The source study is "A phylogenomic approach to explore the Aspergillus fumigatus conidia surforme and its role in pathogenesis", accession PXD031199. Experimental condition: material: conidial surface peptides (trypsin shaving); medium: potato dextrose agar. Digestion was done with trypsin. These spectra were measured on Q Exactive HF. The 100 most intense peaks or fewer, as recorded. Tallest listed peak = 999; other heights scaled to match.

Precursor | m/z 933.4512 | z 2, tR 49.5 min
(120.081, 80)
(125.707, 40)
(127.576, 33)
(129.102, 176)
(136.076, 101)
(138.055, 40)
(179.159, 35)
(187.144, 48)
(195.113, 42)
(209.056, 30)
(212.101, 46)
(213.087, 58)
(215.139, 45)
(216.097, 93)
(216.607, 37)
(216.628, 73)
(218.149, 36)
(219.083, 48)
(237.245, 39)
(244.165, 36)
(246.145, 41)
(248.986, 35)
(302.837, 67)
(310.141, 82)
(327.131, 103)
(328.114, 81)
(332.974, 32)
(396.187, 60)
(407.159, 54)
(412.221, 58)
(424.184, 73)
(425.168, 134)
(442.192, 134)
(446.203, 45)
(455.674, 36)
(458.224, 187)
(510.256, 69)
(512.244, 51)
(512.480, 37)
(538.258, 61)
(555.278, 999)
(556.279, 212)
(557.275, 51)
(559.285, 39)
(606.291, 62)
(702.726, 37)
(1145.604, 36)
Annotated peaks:
y2: 246.145
y4: 458.224
y5: 555.278
b3: 216.097
y5-NH3: 538.258
b5-H2O: 412.221
b6-H2O: 559.285
int LT-CO: 187.144
int PP: 195.113
int PD: 213.087
int LT: 215.139
int PPD: 310.141
int PDN: 327.131
int PPDN: 424.184
imm(F): 120.081
y5 M+1: 556.279
Ranked matches: {"SGALTFEKSTMASPPDNL": 0.60, "none of these": 0.40}
Observed mass: 1864.888 Da